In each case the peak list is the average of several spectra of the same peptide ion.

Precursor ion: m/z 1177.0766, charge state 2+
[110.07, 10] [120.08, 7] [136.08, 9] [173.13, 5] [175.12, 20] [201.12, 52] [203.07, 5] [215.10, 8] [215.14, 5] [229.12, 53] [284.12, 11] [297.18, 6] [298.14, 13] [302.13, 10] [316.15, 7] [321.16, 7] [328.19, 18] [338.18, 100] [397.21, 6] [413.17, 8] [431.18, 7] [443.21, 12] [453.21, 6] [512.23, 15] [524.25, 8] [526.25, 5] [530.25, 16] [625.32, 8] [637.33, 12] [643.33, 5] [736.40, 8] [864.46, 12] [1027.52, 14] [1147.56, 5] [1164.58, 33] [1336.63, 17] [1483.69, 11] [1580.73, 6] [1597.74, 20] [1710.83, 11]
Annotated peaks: 338.18 = y2, 229.12 = b2, 201.12 = a2, 1164.58 = y9, 175.12 = y1, 1597.74 = y13, 328.19 = b3, 1336.63 = y11, 530.25 = b5, 512.23 = b5-H2O, 1027.52 = y8, 298.14 = internal-DSL-H2O, 443.21 = b4, 637.33 = y5, 864.46 = y7, 1483.69 = y12, 284.12 = internal-VDS-H2O, 1710.83 = y14, 302.13 = internal-VDS, 110.07 = H immonium, 136.08 = Y immonium, 736.40 = y6, 215.10 = internal-VD, 524.25 = y4, 625.32 = b6-H2O, 120.08 = F immonium, 316.15 = internal-DSL, 321.16 = y2-NH3, 453.21 = y3, 203.07 = internal-DS, 1147.56 = y9-NH3, 643.33 = b6
First choice: DLVDSLINFGDHYQVLADYR
Match probability: 99%
Chemical formula: C106H157N27O34 | Matched intensity: 92% | Cleavages seen: 17 of 19 | Organism: Escherichia coli

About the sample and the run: The sample under study is from Escherichia coli. Fragmented using HCD.